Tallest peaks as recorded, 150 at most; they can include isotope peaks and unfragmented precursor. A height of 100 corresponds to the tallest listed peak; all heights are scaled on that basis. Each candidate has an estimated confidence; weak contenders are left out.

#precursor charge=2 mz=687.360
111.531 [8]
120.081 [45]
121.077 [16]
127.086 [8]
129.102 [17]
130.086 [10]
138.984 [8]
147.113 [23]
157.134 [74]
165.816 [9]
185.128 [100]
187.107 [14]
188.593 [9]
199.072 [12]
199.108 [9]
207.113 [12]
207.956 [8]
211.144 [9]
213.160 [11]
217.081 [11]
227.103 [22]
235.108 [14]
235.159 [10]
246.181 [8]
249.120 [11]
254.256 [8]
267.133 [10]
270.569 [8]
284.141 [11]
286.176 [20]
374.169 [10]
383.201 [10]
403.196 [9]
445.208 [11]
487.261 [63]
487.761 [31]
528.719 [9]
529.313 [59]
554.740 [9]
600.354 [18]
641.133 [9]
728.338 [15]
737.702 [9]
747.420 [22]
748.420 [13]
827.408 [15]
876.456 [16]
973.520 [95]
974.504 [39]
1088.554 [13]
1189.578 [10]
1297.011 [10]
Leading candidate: LATDPEFAPWVK
Certainty: 0.99
PTMs: none
Formula: C66H96N14O18
Calculated monoisotopic mass: 1372.7027 Da
Matched intensity: 70%
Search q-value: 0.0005
Species: Physcomitrium patens
Peaks accounted for: 147.113 y1, 246.181 y2, 529.313 y4, 600.354 y5, 747.420 y6, 876.456 y7, 973.520 y8, 487.261 y8++, 1189.578 y10, 185.128 b2, 286.176 b3, 129.102 y1-H2O, 130.086 y1-NH3, 157.134 a2, 199.072 internal-TD-H2O, 199.108 internal-PE-CO, 217.081 internal-TD, 227.103 internal-PE, 284.141 internal-PW, 374.169 internal-PEF, 445.208 internal-PEFA, 728.338 internal-PEFAPW, 120.081 imm(F), 487.761 y8++ 13C, 748.420 y6 13C

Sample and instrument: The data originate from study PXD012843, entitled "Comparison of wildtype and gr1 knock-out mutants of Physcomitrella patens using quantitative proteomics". The sample material stems from Physcomitrium patens. Conditions of this sample: material: protonema; treatment: high light; time: 1 h; mixed genotypes: wild type background (plastid roGFP2 sensor line) and gr1 knockout. The protein sample was treated with trypsin for digestion. The peptide ions were fragmented by HCD; the mass spectrometer was Q Exactive.